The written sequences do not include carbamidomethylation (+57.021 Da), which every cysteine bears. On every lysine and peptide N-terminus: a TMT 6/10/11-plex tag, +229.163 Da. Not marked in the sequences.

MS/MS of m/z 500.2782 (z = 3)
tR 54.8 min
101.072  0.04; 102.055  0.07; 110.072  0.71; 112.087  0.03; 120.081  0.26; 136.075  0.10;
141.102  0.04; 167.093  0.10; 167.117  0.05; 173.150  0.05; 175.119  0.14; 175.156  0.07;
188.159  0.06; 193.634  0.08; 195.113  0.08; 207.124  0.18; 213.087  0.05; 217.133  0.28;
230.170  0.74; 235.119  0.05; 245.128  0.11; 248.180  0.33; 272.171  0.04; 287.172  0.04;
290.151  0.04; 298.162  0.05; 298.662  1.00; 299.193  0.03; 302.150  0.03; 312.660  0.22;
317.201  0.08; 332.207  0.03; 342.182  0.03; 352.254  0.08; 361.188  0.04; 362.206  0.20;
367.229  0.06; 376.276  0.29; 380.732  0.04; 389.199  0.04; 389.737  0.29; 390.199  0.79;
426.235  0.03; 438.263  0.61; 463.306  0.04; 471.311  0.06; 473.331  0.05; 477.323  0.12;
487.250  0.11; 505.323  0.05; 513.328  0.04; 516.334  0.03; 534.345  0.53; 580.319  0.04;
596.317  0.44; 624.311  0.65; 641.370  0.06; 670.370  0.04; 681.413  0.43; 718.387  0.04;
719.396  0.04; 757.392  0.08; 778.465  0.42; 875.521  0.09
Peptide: CPHPPFGTK
Match confidence: 0.99
Chemical formula: C63[13C]8H109N15[15N]2O16S; Bond coverage: 8 of 8; Precursor neutral mass: 1497.813 Da; Residues whose order the peaks leave open: none
Peak identities: immonium H 110.072, immonium F 120.081, internal PP-CO 167.117, internal PP 195.113, internal PH-CO 207.124, internal PF-CO 217.133, cleaved tag 230.170, internal PH 235.119, internal PF 245.128, internal PFG 302.150, b3++ 312.660, y4-H2O++ 332.207, internal PPF 342.182, b4++ 361.188, a1 362.206, y1 376.276, y5-H2O++ 380.732, y5++ 389.737, b1 390.199, y6++ 438.263, y2 477.323, b2 487.250, y3-H2O 516.334, y3 534.345, a3 596.317, b3 624.311, y4 681.413, y5 778.465, y6 875.521

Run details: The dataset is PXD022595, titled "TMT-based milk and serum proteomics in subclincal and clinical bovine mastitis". Source species: Bos taurus. Recorded for this sample: material: serum. The enzyme used for digestion was trypsin. Instrument of acquisition: Q Exactive.